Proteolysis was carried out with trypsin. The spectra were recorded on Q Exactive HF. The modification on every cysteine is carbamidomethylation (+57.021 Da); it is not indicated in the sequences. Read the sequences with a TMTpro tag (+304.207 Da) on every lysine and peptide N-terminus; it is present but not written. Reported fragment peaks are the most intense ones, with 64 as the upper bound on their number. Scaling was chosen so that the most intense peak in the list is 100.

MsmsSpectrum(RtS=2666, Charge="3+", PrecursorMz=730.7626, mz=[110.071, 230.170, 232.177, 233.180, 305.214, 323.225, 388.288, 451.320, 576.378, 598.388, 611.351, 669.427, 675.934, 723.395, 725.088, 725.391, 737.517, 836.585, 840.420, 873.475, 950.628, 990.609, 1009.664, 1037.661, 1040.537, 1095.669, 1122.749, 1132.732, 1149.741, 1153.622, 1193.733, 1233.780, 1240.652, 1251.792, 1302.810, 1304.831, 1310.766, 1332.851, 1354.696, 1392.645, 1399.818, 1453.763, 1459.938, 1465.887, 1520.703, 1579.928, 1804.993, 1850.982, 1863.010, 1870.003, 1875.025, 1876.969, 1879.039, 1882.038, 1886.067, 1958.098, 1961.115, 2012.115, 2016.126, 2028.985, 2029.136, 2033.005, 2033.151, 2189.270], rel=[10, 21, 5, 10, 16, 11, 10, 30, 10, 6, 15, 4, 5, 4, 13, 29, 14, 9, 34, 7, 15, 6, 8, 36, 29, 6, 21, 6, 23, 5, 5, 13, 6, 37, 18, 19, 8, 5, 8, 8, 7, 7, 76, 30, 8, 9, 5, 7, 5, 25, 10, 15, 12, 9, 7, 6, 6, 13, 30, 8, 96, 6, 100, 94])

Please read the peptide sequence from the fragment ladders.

The precursor has m/z 730.7626 and charge 3+, which gives a neutral mass of 2189.266 Da.

From a start of water plus a proton (19.018), the y ions read from the C-terminal end:
y1 451.320: +432.302 = K(+304.21)
y2 611.351: +160.031 = C(+57.02)
y3 725.391: +114.040 = N
y4 840.420: +115.029 = D
y6 1040.537: +200.117 = a gap that could be L/I + S, or T + V
y7 1153.622: +113.085 = L/I
y8 1240.652: +87.030 = S
y9 1354.696: +114.044 = N
y10 1453.763: +99.067 = V
From: last y ion; to: whole peptide (MH+); difference: 736.51 = K(+304.21) with the terminal +304.21

Beginning at a proton (1.007), read the b ions from the N-terminus:
b1 737.517: +736.510 = K(+304.21) with the terminal +304.21
b2 836.585: +99.068 = V
b3 950.628: +114.043 = N
b4 1037.661: +87.033 = S
b6 1251.792: +214.131 = a gap that could be L/I + T
b8 1465.887: +214.095 = a gap that could be D + V
b9 1579.928: +114.041 = N
Whole peptide (MH+, less water) minus the last b ion: 592.33 = a gap that could be C(+57.02) + K(+304.21)

From b 1251.792, y 1040.537 and the neutral mass: 101.05 = T
From b 1251.792, y 840.420 and the neutral mass: 99.07 = V

KVNSITVDNCK, calculated mass 2189.266 Da, is the peptide that was matched. The ladders do not distinguish L from I.

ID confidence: 99%
Peak assignments: 305.214: cleaved tag, 451.320: y(1), 611.351: y(2), 675.934: b(7)²⁺, 725.088: prec-NH3³⁺, 725.391: y(3), 737.517: b(1), 836.585: b(2), 840.420: y(4), 950.628: b(3), 1009.664: a(4), 1037.661: b(4), 1040.537: y(6), 1132.732: b(5)-H2O, 1153.622: y(7), 1233.780: b(6)-H2O, 1240.652: y(8), 1251.792: b(6), 1332.851: b(7)-H2O, 1354.696: y(9), 1453.763: y(10), 1465.887: b(8), 1579.928: b(9)